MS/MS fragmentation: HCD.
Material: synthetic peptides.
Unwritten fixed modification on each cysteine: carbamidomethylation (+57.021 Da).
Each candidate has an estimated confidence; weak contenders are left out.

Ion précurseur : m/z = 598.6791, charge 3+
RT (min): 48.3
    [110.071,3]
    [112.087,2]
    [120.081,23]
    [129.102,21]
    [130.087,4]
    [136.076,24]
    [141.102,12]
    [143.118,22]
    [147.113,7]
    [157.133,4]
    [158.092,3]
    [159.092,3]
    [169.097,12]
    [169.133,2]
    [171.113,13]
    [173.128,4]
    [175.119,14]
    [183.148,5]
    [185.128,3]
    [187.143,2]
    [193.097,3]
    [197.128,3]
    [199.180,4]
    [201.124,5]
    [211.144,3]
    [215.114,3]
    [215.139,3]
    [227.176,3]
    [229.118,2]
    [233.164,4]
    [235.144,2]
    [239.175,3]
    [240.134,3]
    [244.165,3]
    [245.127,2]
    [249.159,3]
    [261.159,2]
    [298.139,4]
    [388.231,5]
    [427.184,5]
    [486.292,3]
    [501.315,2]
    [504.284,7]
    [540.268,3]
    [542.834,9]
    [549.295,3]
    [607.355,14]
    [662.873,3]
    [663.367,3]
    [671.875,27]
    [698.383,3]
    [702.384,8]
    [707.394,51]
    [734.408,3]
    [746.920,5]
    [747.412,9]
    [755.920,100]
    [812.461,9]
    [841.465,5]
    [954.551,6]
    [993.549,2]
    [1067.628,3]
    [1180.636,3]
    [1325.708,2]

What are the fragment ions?
755.920 y14²⁺, 707.394 y13²⁺, 671.875 y12²⁺, 143.118 a2, 607.355 y11²⁺, 175.119 y1, 171.113 b2, 169.097 int PA, 141.102 int PA-CO, 542.834 y10²⁺, 812.461 y15²⁺, 747.412 y14-NH3²⁺, 702.384 y7, 504.284 y14³⁺, 954.551 y9-NH3, 746.920 y14-H2O²⁺, 183.148 int LP-CO, 841.465 y8-NH3, 427.184 int PAEE, 388.231 y4, 298.139 int PAE, 199.180 int LL-CO, 158.092 y1-NH3, 211.144 int LP, 540.268 int PAEEL, 215.114 y2-NH3, 663.367 y12-NH3²⁺, 227.176 int LL, 1067.628 y10-NH3, 698.383 y13-H2O²⁺, 486.292 y9²⁺, 662.873 y12-H2O²⁺, 1325.708 y12-NH3, 501.315 y5, 112.087 R-NH3 immonium

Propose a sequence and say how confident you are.
  GLLPAEELIRSNLGVGR, probability 99%